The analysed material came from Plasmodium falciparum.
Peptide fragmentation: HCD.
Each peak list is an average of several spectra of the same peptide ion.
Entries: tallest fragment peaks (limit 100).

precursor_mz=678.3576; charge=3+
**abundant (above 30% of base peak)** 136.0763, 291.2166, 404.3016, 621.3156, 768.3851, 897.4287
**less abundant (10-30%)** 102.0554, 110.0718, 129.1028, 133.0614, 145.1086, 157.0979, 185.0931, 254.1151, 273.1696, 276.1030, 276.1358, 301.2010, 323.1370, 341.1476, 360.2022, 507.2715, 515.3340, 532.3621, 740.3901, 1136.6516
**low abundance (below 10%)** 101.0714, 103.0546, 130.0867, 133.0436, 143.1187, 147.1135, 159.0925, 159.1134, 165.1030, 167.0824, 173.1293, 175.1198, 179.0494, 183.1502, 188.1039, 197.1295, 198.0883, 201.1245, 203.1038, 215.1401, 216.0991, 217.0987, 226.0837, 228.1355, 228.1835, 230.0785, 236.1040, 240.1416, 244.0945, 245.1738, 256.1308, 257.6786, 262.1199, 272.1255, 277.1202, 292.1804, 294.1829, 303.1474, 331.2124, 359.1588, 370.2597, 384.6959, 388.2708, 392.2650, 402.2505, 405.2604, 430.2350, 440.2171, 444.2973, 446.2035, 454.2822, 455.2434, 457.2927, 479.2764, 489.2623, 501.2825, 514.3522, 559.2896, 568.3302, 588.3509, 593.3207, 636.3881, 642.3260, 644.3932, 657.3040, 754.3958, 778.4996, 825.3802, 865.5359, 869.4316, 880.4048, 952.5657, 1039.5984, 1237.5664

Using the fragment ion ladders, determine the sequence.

The precursor at m/z 678.3576, charge 3+, has a neutral mass of 2032.051 Da.

The y series goes from the C-terminus, and its starting value is water plus a proton (19.018):
y1 291.2166: +272.1988 = K(+144.10)
y2 404.3016: +113.0850 = L/I
y3 532.3621: +128.0605 = Q
y5 778.4996: +246.1375 = perhaps F + V (order unknown)
y6 865.5359: +87.0363 = S
y7 952.5657: +87.0298 = S
y8 1039.5984: +87.0327 = S
y9 1136.6516: +97.0532 = P
Subtracting the last y ion from MH+: 896.41 = unidentified residues

b series, read from the N-terminus, starting from a proton (1.007):
b1 273.1696: +272.1623 = Q with the terminal +144.10
b2 360.2022: +87.0326 = S
b3 507.2715: +147.0693 = F
b4 621.3156: +114.0441 = N
b5 768.3851: +147.0695 = F
b6 897.4287: +129.0436 = E

Partial sequence: [iTRAQ4plex]-QSFNFEPSSS{246.1375}QLK[iTRAQ4plex]. L stands for leucine or isoleucine, which have the same mass.

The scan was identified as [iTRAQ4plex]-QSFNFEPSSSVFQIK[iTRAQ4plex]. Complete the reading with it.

Gap 246.1375 -> VF (246.137)
The peptide's calculated mass is 2032.051 Da.

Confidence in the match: 99%
Peak identities:
y1	291.2166
b4	621.3156
y2	404.3016
b6	897.4287
b5	768.3851
y3-NH3	515.3340
intact tag	145.1086
imm E	102.0554
b1	273.1696
internal PS	185.0931
b3	507.2715
a5	740.3901
internal FQ	276.1358
y3	532.3621
internal PSS-H2O	254.1151
internal PS-CO	157.0979
b2	360.2022
y9	1136.6516
internal PS-H2O	167.0824
y3-H2O	514.3522
y5	778.4996
a3	479.2764
y7	952.5657
a6	869.4316
y6	865.5359
b6-NH3	880.4048
y8	1039.5984
internal FE	277.1202
imm Q	101.0714
internal PSSS	359.1588
a4	593.3207
internal FN	262.1199
internal PSS	272.1255
b10-H2O	1237.5664
a1	245.1738
b3-H2O	489.2623